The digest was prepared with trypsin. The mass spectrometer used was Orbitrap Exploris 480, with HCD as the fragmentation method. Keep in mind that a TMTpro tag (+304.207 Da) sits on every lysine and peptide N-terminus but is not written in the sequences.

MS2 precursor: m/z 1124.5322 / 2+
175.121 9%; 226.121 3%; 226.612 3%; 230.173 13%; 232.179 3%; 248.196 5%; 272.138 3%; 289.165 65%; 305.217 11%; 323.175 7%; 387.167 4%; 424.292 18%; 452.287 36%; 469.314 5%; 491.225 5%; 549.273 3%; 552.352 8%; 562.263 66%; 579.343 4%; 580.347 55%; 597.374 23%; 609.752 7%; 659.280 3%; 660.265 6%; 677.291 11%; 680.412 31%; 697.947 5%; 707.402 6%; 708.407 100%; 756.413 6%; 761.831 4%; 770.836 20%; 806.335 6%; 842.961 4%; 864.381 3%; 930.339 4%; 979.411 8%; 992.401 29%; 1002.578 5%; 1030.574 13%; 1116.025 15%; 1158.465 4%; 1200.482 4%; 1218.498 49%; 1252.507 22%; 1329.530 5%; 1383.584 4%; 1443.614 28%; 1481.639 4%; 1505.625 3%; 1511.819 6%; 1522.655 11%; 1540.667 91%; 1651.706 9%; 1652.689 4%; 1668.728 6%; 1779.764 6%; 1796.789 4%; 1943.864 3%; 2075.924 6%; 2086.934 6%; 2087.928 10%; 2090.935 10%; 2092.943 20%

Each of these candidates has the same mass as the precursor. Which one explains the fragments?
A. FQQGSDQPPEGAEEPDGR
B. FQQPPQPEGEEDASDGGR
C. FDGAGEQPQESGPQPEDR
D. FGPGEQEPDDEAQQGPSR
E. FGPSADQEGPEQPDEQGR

B, FQQPPQPEGEEDASDGGR.

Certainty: very strong, 99%
Annotation: 175.121: y1 +R, 289.165: y3 +GG, 491.225: y5 +SD, 562.263: y6 +A, 677.291: y7 +D, 806.335: y8 +E, 992.401: y10 +GE, 1218.498: y12 +PE, 609.752: y12(2+), 1443.614: y14 +PQ, 1540.667: y15 +P, 770.836: y15(2+), 1668.728: y16 +Q, 1796.789: y17 +Q, 452.287: b1 +F, 580.347: b2 +Q, 708.407: b3 +Q, 1030.574: b6 +PPQ, 272.138: y3-17, 387.167: y4-17, 659.280: y7-18, 660.265: y7-17, 1200.482: y12-18, 1329.530: y13-17, 1522.655: y15-18, 761.831: y15-18(2+), 1651.706: y16-17, 1779.764: y17-17, 424.292: a1, 552.352: a2, 680.412: a3, 1002.578: a6, 1116.025: prec-17(2+), 226.121: int. QP, 323.175: int. QPP, 549.273: int. PPQPE, 305.217: intact tag